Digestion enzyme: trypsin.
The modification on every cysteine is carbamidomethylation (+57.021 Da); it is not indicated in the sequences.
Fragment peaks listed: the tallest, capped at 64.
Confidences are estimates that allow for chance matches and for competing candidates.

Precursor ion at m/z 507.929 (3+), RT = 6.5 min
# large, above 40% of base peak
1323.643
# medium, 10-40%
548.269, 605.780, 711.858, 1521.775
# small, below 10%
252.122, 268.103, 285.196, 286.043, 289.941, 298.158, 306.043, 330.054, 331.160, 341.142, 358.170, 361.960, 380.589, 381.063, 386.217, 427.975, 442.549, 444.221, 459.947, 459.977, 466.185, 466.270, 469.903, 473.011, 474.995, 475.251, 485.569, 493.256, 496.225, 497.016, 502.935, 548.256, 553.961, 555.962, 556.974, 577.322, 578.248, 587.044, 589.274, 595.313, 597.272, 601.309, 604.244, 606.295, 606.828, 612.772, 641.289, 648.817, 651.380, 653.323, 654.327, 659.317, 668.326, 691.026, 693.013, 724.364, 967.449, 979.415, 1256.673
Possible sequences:
#1 VVIDKNEEEYRK (prob. 99%)
Modified residues: none; Molecular formula: C66H108N18O23; Backbone bonds with an ion: 8 of 11; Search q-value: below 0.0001; Neutral mass: 1520.765 Da; Order not fixed by the main ion series: N6-E7, Y10-K12
Peak labels:
- y3, 466.27
- y4, 595.31
- y4^2, 298.16
- y5, 724.36
- y7, 967.45
- y8^2, 548.27
- y9^2, 605.78
- y10, 1323.64
- y11^2, 711.86
- y9-17^2, 597.27
- y10-18^2, 653.32
- b6-18, 651.38
- p, 1521.78
- internal DKN, 358.17
- internal EEYR, 578.25